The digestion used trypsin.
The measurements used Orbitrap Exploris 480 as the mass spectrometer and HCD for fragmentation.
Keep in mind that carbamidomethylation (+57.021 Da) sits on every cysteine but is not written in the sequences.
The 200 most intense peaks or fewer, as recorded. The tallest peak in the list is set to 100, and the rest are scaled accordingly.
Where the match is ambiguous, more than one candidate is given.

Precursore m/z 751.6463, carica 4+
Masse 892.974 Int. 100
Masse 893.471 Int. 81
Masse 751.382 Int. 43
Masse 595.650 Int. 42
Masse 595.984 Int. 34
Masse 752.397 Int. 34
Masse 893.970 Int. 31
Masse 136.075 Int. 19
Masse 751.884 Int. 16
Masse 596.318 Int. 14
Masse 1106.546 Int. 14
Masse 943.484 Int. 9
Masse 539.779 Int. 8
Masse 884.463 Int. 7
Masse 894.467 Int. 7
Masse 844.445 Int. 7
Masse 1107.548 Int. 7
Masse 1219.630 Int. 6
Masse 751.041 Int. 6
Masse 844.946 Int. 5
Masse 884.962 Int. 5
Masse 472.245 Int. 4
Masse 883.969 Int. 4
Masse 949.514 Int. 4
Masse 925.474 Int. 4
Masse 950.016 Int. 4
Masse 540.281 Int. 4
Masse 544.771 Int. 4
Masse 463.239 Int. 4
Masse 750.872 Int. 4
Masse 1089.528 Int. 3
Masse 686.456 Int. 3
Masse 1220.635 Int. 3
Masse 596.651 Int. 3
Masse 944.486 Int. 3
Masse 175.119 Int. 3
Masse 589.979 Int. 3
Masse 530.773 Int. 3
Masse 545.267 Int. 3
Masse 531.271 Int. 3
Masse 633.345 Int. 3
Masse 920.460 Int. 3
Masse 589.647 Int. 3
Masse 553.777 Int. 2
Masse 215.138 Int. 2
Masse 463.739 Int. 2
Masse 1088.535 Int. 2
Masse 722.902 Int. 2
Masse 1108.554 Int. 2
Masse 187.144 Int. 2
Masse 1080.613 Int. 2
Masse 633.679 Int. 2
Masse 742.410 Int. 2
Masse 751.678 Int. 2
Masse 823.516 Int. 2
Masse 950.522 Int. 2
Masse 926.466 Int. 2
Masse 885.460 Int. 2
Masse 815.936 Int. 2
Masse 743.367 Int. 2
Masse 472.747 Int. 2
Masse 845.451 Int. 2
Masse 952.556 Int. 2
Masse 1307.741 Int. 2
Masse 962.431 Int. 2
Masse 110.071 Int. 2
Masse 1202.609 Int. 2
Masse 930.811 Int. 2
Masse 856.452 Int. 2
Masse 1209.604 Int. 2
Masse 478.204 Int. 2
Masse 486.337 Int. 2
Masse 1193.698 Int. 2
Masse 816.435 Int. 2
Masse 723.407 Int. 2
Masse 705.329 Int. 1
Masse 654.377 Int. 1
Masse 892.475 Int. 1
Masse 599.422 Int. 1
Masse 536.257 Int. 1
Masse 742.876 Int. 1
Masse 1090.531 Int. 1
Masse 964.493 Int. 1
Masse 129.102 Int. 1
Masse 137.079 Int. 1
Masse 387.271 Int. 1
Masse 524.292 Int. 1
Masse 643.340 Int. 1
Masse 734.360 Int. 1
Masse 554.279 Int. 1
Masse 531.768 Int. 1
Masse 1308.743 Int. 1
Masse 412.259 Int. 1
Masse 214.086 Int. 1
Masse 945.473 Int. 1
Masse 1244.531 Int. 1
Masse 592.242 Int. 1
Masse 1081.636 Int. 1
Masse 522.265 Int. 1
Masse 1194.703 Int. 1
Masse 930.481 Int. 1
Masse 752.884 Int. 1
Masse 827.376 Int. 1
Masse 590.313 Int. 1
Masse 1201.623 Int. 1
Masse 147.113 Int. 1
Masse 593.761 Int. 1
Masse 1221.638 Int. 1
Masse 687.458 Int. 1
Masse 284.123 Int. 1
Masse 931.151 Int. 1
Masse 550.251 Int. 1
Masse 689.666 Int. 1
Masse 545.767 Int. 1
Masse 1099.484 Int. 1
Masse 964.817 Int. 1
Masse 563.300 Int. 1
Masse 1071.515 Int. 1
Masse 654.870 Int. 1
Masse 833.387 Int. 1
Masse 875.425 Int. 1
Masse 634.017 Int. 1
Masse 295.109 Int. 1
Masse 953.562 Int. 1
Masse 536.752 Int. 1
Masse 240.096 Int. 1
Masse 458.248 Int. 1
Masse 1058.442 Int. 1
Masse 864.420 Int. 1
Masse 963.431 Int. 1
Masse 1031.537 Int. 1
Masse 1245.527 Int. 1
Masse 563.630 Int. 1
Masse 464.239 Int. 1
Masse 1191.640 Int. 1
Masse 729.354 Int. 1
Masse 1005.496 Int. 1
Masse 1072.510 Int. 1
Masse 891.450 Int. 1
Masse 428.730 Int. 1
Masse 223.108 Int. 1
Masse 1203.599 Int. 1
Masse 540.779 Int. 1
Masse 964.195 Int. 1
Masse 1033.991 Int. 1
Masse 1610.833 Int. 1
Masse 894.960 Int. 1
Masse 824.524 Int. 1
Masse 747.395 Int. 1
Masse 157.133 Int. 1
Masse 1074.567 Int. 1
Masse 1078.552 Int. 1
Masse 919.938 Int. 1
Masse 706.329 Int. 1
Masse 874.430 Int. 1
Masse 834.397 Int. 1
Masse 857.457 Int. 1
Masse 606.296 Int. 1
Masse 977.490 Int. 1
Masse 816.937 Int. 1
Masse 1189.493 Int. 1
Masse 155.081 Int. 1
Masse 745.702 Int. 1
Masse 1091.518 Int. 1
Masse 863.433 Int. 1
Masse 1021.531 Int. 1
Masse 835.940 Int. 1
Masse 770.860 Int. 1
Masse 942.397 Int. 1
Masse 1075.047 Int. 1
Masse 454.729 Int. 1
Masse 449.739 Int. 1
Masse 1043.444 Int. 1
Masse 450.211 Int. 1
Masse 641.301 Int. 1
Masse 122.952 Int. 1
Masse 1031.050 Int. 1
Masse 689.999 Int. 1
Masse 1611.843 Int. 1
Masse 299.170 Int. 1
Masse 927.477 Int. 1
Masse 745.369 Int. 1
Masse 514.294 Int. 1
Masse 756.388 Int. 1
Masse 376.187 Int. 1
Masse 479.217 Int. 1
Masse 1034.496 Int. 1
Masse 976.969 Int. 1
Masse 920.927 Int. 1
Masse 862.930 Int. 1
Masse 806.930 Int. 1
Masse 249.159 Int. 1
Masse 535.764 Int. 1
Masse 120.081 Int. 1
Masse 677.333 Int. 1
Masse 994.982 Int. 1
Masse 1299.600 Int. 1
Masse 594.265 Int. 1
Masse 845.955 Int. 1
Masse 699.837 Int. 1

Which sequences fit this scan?
LTNGKEVNSYIPGEGHNLQEHSIVLVR
Reliability: 99%

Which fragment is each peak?
y1: 175.119
y3: 387.271
y4: 486.337
y5: 599.422
y6: 686.456
y7: 823.516
y7^2: 412.259
y8: 952.556
y9: 1080.613
y10: 1193.698
y11: 1307.741
y11^2: 654.377
y12^2: 722.902
y14^2: 815.936
y15^2: 844.445
y15^3: 563.300
y16^2: 892.974
y16^3: 595.650
y17^2: 949.514
y17^3: 633.345
y18^2: 1031.050
y19^2: 1074.567
y24^3: 892.475
y25^3: 930.481
b2: 215.138
b5: 514.294
b6: 643.340
b7: 742.410
b8: 856.452
b8^2: 428.730
b9: 943.484
b9^2: 472.245
b10: 1106.546
b10^2: 553.777
b11: 1219.630
y14-H2O^2: 806.930
y15-NH3^2: 835.940
y16-H2O^2: 883.969
y16-NH3^2: 884.463
b9-H2O: 925.474
b9-H2O^2: 463.239
b10-H2O: 1088.535
b10-NH3: 1089.528
b10-H2O^2: 544.771
b11-H2O: 1201.623
b11-NH3: 1202.609
b14-H2O^2: 742.876
b14-NH3^2: 743.367
a2: 187.144
a10: 1078.552
a11: 1191.640
p-NH3^4: 747.395
int(PG): 155.081
int(PGE): 284.123
int(PGEGH): 478.204
H immonium: 110.071
Y immonium: 136.075
Y immonium isotope: 137.079
b9-H2O^2 isotope: 463.739
b9-H2O^2 2nd isotope: 464.239
b9^2 isotope: 472.747
b10-H2O^2 isotope: 545.267
b10-H2O^2 2nd isotope: 545.767
b10^2 isotope: 554.279
y15^3 isotope: 563.630
y16^3 isotope: 595.984
y16^3 2nd isotope: 596.318
y16^3 3rd isotope: 596.651
y17^3 isotope: 633.679
y17^3 2nd isotope: 634.017
y6 isotope: 687.458
y12^2 isotope: 723.407
y14^2 isotope: 816.435
y14^2 2nd isotope: 816.937
y7 isotope: 824.524
y15^2 isotope: 844.946
y15^2 2nd isotope: 845.451
y15^2 3rd isotope: 845.955
b8 isotope: 857.457
y16-NH3^2 isotope: 884.962
y16-NH3^2 2nd isotope: 885.460
y16^2 isotope: 893.471
y16^2 2nd isotope: 893.970
y16^2 3rd isotope: 894.467
y25^3 isotope: 930.811
y25^3 2nd isotope: 931.151
b9 isotope: 944.486
y17^2 isotope: 950.016
y17^2 2nd isotope: 950.522
y8 isotope: 953.562
b10-NH3 isotope: 1090.531
b10 isotope: 1107.548
b10 2nd isotope: 1108.554
y10 isotope: 1194.703
b11 isotope: 1220.635
b11 2nd isotope: 1221.638
y11 isotope: 1308.743

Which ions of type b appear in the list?
b2, b5, b6, b7, b8, b9, b10 and b11.

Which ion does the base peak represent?
Peak at m/z 892.974, assigned y16^2: the last 16 residues (PGEGHNLQEHSIVLVR), charge 2+.